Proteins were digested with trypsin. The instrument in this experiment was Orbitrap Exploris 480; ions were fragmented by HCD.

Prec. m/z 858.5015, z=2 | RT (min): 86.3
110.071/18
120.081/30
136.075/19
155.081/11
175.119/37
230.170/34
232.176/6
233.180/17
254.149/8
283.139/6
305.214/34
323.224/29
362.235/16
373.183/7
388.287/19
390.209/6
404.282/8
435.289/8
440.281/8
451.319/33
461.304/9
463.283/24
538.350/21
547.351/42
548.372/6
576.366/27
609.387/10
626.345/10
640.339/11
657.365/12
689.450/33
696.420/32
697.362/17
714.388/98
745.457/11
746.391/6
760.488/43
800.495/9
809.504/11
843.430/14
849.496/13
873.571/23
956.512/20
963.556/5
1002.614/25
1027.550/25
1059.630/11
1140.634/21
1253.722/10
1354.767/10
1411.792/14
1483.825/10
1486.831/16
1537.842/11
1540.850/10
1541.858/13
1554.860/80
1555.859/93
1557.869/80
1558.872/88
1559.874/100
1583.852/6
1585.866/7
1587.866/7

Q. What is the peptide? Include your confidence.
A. (+304.21)-GTLLALEGPGLSQR (0.99)

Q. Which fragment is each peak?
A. 175.119 is y1, 305.214 is cleaved tag, 362.235 is b1, 373.183 is y3-NH3, 390.209 is y3, 435.289 is a2, 463.283 is b2, 548.372 is a3, 576.366 is b3, 640.339 is y6-NH3, 657.365 is y6, 689.450 is b4, 697.362 is y7-NH3, 714.388 is y7, 760.488 is b5, 843.430 is y8, 849.496 is p-H2O²⁺, 873.571 is b6, 956.512 is y9, 1002.614 is b7, 1027.550 is y10, 1059.630 is b8, 1140.634 is y11, 1253.722 is y12, 1354.767 is y13

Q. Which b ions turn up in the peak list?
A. b1, b2, b3, b4, b5, b6, b7 and b8.

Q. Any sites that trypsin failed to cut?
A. None present.

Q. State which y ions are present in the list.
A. y1, y3, y6, y7, y8, y9, y10, y11, y12 and y13.